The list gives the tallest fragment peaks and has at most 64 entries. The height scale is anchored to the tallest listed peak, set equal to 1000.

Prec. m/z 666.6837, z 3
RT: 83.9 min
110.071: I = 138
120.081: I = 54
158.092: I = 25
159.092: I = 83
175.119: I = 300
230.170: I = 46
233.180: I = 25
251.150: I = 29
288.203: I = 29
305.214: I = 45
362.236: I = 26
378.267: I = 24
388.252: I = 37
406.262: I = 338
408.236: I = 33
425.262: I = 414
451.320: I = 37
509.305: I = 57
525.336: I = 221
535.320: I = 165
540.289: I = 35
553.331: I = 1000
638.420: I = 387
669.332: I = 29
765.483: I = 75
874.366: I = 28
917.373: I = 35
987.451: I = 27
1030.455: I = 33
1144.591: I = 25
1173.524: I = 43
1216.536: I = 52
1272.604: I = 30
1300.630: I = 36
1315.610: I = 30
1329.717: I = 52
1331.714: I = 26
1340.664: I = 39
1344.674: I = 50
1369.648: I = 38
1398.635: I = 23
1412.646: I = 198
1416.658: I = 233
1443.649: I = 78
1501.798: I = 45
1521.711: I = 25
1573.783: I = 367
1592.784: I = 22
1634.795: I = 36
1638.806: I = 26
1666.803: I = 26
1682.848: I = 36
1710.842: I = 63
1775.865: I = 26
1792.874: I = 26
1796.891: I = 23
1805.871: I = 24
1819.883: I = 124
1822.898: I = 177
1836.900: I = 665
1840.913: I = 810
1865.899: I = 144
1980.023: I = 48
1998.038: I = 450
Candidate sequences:
#1 [+304.2071]-TFLVWINEEDHLR + a sodium ion in place of a proton (+21.982 Da) (site open) [90%]
Observed mass: 1997.029 Da
Peaks accounted for:
110.071: I = 138 [imm H]
120.081: I = 54 [imm F]
158.092: I = 25 [y1-NH3]
159.092: I = 83 [imm W]
175.119: I = 300 [y1]
230.170: I = 46 [none]
233.180: I = 25 [none]
251.150: I = 29 [internal HL]
288.203: I = 29 [y2]
305.214: I = 45 [cleaved tag]
362.236: I = 26 [none]
378.267: I = 24 [a1]
388.252: I = 37 [none]
406.262: I = 338 [b1]
408.236: I = 33 [y3-NH3]
425.262: I = 414 [y3]
451.320: I = 37 [none]
509.305: I = 57 [none]
525.336: I = 221 [a2]
535.320: I = 165 [b2-H2O]
540.289: I = 35 [y4]
553.331: I = 1000 [b2]
638.420: I = 387 [a3]
669.332: I = 29 [y5]
765.483: I = 75 [b4]
874.366: I = 28 [none]
917.373: I = 35 [y7-NH3]
987.451: I = 27 [none]
1030.455: I = 33 [y8-NH3]
1144.591: I = 25 [none]
1173.524: I = 43 [none]
1216.536: I = 52 [y9-NH3]
1272.604: I = 30 [none]
1300.630: I = 36 [none]
1315.610: I = 30 [y10-NH3]
1329.717: I = 52 [b8]
1331.714: I = 26 [none]
1340.664: I = 39 [none]
1344.674: I = 50 [none]
1369.648: I = 38 [none]
1398.635: I = 23 [none]
1412.646: I = 198 [none]
1416.658: I = 233 [none]
1443.649: I = 78 [none]
1501.798: I = 45 [none]
1521.711: I = 25 [none]
1573.783: I = 367 [b10]
1592.784: I = 22 [y12]
1634.795: I = 36 [none]
1638.806: I = 26 [none]
1666.803: I = 26 [none]
1682.848: I = 36 [a11]
1710.842: I = 63 [b11]
1775.865: I = 26 [none]
1792.874: I = 26 [none]
1796.891: I = 23 [none]
1805.871: I = 24 [none]
1819.883: I = 124 [none]
1822.898: I = 177 [none]
1836.900: I = 665 [none]
1840.913: I = 810 [none]
1865.899: I = 144 [none]
1980.023: I = 48 [none]
1998.038: I = 450 [p]

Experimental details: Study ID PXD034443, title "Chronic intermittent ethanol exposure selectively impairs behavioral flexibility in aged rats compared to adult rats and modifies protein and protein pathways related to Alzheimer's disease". Species sampled: Rattus norvegicus. Experimental condition: material: hippocampus; time: aged (70 weeks old at start); tmt mix: ethanol gavage and water gavage rats; fraction: 8. Cleaved with trypsin. Instrument = Q Exactive HF.